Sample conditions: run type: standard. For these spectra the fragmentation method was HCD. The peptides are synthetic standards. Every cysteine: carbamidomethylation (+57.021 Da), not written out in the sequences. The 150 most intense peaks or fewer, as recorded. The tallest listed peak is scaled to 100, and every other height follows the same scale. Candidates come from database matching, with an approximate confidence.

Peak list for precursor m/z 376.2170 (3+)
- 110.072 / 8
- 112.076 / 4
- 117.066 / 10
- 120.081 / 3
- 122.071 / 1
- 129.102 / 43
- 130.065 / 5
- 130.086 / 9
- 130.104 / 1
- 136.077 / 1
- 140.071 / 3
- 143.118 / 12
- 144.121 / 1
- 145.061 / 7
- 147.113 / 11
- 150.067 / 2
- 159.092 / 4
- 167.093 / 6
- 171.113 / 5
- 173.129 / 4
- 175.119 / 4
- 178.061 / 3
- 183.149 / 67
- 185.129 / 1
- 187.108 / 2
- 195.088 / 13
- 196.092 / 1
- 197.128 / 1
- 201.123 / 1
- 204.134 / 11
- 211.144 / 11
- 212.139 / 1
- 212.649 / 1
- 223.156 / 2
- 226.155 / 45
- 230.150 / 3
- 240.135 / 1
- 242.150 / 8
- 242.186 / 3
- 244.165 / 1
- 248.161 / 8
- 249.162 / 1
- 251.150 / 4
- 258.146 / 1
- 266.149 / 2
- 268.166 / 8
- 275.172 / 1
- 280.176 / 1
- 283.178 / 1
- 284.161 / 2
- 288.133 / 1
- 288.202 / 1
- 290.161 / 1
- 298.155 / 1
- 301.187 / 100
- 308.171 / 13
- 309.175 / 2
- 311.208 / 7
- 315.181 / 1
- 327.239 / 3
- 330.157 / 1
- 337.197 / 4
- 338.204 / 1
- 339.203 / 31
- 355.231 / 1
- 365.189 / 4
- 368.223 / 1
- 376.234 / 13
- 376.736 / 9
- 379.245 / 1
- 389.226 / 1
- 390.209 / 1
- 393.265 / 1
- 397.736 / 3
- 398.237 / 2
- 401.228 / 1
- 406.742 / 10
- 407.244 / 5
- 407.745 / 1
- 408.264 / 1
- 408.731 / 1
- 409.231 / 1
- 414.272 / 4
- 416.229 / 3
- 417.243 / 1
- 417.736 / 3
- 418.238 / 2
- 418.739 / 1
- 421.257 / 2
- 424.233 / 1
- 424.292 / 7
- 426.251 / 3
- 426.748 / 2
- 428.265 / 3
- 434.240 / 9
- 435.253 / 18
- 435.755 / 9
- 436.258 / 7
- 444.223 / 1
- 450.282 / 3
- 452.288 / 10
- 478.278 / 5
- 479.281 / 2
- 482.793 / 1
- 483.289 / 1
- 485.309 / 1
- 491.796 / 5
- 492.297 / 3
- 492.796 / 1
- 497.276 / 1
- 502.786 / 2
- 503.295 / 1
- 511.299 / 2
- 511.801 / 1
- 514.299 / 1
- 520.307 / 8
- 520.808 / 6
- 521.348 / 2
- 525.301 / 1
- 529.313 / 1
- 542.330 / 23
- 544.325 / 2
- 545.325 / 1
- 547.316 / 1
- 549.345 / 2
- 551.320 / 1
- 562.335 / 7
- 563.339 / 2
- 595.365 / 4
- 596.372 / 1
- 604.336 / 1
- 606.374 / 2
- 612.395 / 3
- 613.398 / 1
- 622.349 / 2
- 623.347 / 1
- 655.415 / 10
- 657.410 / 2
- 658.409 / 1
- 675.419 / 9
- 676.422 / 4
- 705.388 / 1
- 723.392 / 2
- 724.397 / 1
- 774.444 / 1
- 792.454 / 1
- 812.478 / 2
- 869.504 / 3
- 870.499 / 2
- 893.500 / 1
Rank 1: SGLGHLKWTK
Certainty: near certain
PTMs: none | Calculated monoisotopic mass: 1125.6295 Da | Matched intensity: 32% | Precursor neutral mass: 1125.629 Da | Order not fixed by the main ion series: none
Ion assignments: y1-H2O (129.10) | y7++ (435.25) | int LGH (308.17) | y1 (147.11) | y6++ (406.74) | a2 (117.07) | y3 (434.24) | y5 (675.42) | y1-NH3 (130.09) | y7++ 13C (435.76) | imm. H (110.07) | y2 (248.16) | y9++ (520.31) | y7++ 13C2 (436.26) | b2 (145.06) | y4 (562.34) | y9++ 13C (520.81) | y6++ 13C (407.24) | y8++ (491.80) | imm. W (159.09) | y5 13C (676.42) | y7 (869.50) | y6-H2O++ (397.74) | a3 (230.15) | int LKW (428.27) | y7-H2O++ (426.25) | y3-H2O (416.23) | y8++ 13C (492.30) | y4 13C (563.34) | y4-H2O (544.33) | int LGHL (421.26) | y9-H2O++ (511.30) | y5-H2O (657.41) | y6-H2O++ 13C (398.24) | int LGH 13C (309.18) | y6 (812.48) | y2 13C (249.16) | b3 (258.15) | y1-H2O 13C (130.10) | y8-H2O++ (482.79) | y8++ 13C2 (492.80) | int LKWT (529.31) | y4-H2O 13C (545.33) | b3-H2O (240.14) | int HLK (379.25) | y9-H2O++ 13C (511.80) | y6++ 13C2 (407.75) | y5-H2O 13C (658.41)